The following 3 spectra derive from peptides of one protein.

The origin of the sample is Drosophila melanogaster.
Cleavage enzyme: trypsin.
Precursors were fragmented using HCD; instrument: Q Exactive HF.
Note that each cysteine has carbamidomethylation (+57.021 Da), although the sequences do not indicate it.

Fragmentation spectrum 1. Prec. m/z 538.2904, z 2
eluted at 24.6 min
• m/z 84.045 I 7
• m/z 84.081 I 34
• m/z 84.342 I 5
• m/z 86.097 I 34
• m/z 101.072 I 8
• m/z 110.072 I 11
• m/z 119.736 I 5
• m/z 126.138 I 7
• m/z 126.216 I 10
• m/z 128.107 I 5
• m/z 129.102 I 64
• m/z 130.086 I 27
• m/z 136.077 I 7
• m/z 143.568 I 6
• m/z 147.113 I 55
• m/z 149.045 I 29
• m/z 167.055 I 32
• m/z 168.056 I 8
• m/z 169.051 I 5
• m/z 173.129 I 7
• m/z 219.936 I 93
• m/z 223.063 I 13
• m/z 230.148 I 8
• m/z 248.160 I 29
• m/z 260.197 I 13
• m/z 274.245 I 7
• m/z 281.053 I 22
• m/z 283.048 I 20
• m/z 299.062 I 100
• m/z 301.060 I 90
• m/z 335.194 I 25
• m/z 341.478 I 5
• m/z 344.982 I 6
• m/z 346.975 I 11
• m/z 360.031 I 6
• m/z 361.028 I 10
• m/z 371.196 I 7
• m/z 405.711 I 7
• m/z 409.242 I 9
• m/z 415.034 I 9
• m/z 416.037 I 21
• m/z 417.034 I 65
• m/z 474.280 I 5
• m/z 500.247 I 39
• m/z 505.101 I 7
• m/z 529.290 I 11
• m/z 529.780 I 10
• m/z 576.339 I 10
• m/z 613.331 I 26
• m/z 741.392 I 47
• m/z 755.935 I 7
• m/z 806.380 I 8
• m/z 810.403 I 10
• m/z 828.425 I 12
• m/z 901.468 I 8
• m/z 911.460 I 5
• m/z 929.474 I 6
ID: IRDDLQSTK (99%)
Annotated peaks: immonium Q-NH3 84.045, immonium K-NH3 84.081, immonium L/I 86.097, immonium Q 101.072, y1-H2O 129.102, y1-NH3 130.086, y1 147.113, y2-H2O 230.148, y2 248.160, y3 335.194, b6++ 371.196, b7-H2O++ 405.711, b4 500.247, p-H2O++ 529.290, p-NH3++ 529.780, y5 576.339, b5 613.331, b6 741.392, y7 806.380, b7-H2O 810.403, b7 828.425, b8-H2O 911.460, b8 929.474

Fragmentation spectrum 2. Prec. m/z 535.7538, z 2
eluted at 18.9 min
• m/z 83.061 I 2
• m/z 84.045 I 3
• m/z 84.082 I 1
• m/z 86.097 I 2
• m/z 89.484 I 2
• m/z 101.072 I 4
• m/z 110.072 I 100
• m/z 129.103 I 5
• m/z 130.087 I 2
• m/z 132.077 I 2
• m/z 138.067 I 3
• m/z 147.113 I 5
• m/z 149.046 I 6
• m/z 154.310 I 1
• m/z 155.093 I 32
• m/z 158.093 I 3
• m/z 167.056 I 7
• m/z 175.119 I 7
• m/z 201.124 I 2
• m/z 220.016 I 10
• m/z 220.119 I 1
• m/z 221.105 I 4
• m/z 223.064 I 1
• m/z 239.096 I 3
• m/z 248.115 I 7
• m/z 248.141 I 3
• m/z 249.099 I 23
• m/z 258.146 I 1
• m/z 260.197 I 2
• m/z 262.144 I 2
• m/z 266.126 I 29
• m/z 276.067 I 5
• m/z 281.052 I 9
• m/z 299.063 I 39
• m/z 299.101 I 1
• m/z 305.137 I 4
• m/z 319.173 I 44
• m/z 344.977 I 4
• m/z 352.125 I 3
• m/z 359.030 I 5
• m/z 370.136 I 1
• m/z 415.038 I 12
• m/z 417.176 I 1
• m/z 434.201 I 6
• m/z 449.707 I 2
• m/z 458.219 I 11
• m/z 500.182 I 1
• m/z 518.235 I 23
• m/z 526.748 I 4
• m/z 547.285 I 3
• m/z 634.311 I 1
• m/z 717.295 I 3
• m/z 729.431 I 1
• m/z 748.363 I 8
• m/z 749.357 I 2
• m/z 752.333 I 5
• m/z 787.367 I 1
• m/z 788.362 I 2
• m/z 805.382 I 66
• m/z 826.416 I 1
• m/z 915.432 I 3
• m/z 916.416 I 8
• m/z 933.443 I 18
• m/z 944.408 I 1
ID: HQGGGSLDGSR (99%)
Annotated peaks: immonium Q-NH3 84.045, immonium L/I 86.097, immonium Q 101.072, immonium H 110.072, y1-NH3 158.093, y1 175.119, SL internal 201.124, b2-H2O 248.115, b2-NH3 249.099, GSL internal 258.146, b2 266.126, b3-H2O 305.137, y3 319.173, y4-NH3 417.176, y4 434.201, y10-H2O++ 458.219, p-H2O++ 526.748, y5 547.285, y8 748.363, b8 752.333, y9-H2O 787.367, y9-NH3 788.362, y9 805.382, y10-H2O 915.432, y10-NH3 916.416, y10 933.443

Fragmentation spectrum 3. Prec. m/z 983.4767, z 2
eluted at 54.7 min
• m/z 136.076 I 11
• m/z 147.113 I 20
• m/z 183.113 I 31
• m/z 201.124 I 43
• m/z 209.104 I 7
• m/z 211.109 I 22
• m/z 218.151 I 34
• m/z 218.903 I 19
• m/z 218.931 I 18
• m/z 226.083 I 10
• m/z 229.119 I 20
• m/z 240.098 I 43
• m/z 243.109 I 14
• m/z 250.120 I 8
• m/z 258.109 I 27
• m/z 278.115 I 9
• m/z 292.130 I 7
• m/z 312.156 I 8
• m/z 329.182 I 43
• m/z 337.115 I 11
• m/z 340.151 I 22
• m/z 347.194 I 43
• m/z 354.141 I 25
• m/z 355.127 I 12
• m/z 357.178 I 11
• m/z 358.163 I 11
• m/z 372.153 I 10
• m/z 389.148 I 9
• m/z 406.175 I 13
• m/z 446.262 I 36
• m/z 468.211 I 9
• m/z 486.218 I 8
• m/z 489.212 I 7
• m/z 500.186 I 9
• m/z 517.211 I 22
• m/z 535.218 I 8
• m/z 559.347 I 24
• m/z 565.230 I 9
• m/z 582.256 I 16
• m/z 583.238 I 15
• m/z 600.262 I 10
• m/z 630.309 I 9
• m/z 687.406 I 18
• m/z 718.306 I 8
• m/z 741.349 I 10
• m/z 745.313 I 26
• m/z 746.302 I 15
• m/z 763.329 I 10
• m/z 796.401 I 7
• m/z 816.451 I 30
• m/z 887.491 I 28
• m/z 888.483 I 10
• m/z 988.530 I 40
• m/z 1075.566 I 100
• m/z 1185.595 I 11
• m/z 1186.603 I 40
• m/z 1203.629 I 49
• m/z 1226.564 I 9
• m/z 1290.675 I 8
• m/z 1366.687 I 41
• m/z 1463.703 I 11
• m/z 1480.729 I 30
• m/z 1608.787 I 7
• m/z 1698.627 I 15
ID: EVEQNYQSTAEQLVEAK (99%)
Annotated peaks: immonium Y 136.076, y1 147.113, a2 201.124, b2-H2O 211.109, y2 218.151, b2 229.119, EQ-H2O internal 240.098, QN internal 243.109, NY-CO internal 250.120, EQ internal 258.109, NY internal 278.115, YQ internal 292.130, y3-H2O 329.182, b3-H2O 340.151, y3 347.194, EQN-H2O internal 354.141, VEQ internal 357.178, b3 358.163, EQN internal 372.153, QNY internal 406.175, y4 446.262, b4-H2O 468.211, b4 486.218, EQNY internal 535.218, y5 559.347, b5-H2O 582.256, b5-NH3 583.238, b5 600.262, y6 687.406, b6-H2O 745.313, b6-NH3 746.302, b6 763.329, y7 816.451, y8 887.491, y9 988.530, y10 1075.566, y11-NH3 1186.603, y11 1203.629, y12 1366.687, y13-NH3 1463.703, y13 1480.729, y14 1608.787

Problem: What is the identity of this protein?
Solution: Sarcomere length short, isoform B (sals, Q9VGN4).

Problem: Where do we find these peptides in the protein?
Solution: IRDDLQSTK (546-554), EVEQNYQSTAEQLVEAK (633-649), HQGGGSLDGSR (706-716).

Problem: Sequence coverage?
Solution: A total of 37 of 935 residues (4%).